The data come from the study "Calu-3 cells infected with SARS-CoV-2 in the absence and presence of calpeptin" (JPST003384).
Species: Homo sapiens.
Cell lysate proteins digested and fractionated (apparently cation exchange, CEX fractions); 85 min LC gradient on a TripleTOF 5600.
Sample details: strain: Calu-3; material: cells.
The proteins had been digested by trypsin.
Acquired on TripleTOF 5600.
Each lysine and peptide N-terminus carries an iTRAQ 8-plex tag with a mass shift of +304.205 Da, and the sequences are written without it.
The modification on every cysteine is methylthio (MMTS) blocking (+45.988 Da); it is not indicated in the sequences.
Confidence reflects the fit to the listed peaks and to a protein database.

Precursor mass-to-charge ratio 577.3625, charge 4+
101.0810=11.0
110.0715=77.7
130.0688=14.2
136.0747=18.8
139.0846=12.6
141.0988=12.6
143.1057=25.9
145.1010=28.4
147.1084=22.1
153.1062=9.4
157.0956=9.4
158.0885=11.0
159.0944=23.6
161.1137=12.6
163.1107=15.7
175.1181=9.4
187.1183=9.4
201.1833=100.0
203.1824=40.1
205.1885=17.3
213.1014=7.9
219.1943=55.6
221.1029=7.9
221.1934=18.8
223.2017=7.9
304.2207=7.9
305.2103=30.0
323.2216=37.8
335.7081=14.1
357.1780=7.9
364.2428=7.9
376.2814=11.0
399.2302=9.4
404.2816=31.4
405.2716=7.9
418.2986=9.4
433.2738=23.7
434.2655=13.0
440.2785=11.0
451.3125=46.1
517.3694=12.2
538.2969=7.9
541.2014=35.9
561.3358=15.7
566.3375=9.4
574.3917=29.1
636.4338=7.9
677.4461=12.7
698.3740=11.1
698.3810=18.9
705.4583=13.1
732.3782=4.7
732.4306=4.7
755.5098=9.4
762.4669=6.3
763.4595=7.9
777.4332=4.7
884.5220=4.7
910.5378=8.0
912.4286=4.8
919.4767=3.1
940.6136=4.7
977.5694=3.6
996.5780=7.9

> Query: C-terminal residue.
Lysine (K).

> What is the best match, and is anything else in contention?
QQHVIETLIGKK
Estimated probability: 0.98
Other contenders: none

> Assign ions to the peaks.
110.0715 (imm. H) | 305.2103 (whole tag) | 399.2302 (b4++) | 405.2716 (a1) | 433.2738 (b1) | 451.3125 (y1) | 561.3358 (b2) | 698.3810 (b3) | 755.5098 (y8++) | 910.5378 (b5)

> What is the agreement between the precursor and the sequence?
Calculated m/z: 577.3635; error: -1.8 ppm.

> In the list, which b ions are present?
b1, b2, b3, b4 and b5.

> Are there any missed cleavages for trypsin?
1: after K11.

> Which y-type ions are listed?
y1 and y8.